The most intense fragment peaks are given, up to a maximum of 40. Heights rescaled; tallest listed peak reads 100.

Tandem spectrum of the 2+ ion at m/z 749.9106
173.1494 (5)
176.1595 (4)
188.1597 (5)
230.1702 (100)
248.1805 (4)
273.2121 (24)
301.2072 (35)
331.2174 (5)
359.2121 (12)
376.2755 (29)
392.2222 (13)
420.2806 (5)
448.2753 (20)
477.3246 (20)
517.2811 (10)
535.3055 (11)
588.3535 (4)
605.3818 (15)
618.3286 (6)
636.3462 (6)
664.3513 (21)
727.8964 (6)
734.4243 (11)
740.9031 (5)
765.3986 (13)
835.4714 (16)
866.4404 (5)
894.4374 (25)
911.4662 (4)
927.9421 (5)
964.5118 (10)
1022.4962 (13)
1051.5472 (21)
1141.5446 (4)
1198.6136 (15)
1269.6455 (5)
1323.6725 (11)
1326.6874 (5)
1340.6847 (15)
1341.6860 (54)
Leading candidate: (+229.16)-AFSETEQTK(+229.16)
How sure: high
Elemental formula: C60[13C]8H109N13[15N]2O22
Precursor error: -0.9 ppm
Explained intensity: 70%
Protein: eIF5-mimic protein 1 (BZW2, Q9Y6E2)
Species: Homo sapiens
Fragment annotation: 230.1702 (cleaved tag); 273.2121 (a1); 301.2072 (b1); 376.2755 (y1); 420.2806 (a2); 448.2753 (b2); 477.3246 (y2); 535.3055 (b3); 588.3535 (y3-NH3); 605.3818 (y3); 664.3513 (b4); 734.4243 (y4); 740.9031 (prec-H2O++); 765.3986 (b5); 835.4714 (y5); 866.4404 (a6); 894.4374 (b6); 964.5118 (y6); 1022.4962 (b7); 1051.5472 (y7); 1198.6136 (y8)

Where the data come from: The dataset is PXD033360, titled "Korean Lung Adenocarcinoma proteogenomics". Biological source: Homo sapiens. Sample conditions: material: lung tissue; clinical group: never-smoker lung adenocarcinoma without EGFR or ALK alteration; extract: tryptic peptides, high-pH reversed-phase fraction, global proteome; fraction: 9. Proteins were proteolysed with trypsin. Tandem mass spectra were obtained on Q Exactive by means of HCD fragmentation.